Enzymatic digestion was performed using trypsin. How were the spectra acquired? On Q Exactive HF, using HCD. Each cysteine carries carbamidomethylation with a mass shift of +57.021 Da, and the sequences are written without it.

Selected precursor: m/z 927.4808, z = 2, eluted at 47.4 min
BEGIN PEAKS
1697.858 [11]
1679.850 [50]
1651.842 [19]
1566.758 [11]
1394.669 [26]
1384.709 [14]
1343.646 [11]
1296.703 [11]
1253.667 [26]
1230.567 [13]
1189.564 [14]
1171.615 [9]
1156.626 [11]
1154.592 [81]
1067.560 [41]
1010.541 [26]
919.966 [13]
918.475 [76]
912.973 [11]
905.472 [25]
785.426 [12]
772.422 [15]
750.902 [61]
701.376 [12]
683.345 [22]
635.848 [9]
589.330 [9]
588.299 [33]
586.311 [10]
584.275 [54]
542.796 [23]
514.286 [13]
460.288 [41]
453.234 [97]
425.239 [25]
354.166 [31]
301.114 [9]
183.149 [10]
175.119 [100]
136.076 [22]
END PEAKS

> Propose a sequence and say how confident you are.
(-17.03)-QLEVMVSGPGAGRETAIR
Confidence in the match: 99%
Alternatives: none found

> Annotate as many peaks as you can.
y1 (175.119), b4 (453.234), y12-NH3 (1154.592), prec-H2O++ (918.475), y15++ (750.902), b5 (584.275), b17 (1679.850), y11-NH3 (1067.560), y4 (460.288), b3 (354.166), y13-NH3 (1253.667), y10-NH3 (1010.541), b14 (1394.669), a4 (425.239), y11++ (542.796), b6 (683.345), a17 (1651.842), y14-NH3 (1384.709), y10++ (514.286), y7-NH3 (785.426), b16 (1566.758), y12++ (586.311), y12 (1171.615), y13++ (635.848), y5 (589.330)

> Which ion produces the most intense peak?
m/z: 175.119 | Ion: y1 | Description: the last residue (R), charge 1+

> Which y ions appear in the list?
y1, y4, y5, y10, y11, y12, y13 and y15.

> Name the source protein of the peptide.
Small ribosomal subunit protein uS11 (rpsK, P73298), residues 82 to 99.